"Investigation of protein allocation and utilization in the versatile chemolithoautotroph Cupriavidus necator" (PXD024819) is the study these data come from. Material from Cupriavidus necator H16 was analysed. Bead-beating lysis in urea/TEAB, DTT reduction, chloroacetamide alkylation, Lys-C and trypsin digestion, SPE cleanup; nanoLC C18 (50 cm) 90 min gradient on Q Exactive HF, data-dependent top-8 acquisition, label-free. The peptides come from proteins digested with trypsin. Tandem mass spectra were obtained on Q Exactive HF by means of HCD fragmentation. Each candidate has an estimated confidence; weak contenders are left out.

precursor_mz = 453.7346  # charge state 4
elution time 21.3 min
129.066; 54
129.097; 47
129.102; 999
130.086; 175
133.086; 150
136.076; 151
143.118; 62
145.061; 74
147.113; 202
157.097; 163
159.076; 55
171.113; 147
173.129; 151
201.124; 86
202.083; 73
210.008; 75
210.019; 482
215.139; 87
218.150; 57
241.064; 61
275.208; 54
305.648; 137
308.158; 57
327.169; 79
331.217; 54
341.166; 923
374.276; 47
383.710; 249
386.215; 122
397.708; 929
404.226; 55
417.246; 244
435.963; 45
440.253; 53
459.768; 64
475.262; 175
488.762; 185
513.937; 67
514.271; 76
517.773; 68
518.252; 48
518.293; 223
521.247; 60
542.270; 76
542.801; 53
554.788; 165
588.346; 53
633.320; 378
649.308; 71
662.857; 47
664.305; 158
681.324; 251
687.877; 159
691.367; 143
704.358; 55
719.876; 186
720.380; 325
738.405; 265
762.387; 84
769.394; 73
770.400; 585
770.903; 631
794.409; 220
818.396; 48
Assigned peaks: 147.113: y1 +K, 218.150: y2 +A, 417.246: y4 +AQ, 518.293: y5 +T, 633.320: y6 +D, 704.358: y7 +A, 818.396: y9 +GG, 305.648: b6²⁺, 681.324: b7 +A, 341.166: b7²⁺, 794.409: b8 +L, 397.708: b8²⁺, 554.788: b12²⁺, 129.102: y1-H2O, 130.086: y1-NH3, 201.124: y2-NH3, 308.158: y6-H2O²⁺, 664.305: b7-NH3, 488.762: b10-H2O²⁺, 129.066: int(AG), 145.061: int(SG), 202.083: int(SGG)
Proposed sequence: RMGHAGALISGGADTAQAK
Confidence in the match: very strong
Could also be: -
Theoretical neutral mass: 1810.9108 Da; Precursor error: -0.8 ppm; Matched intensity: 50%; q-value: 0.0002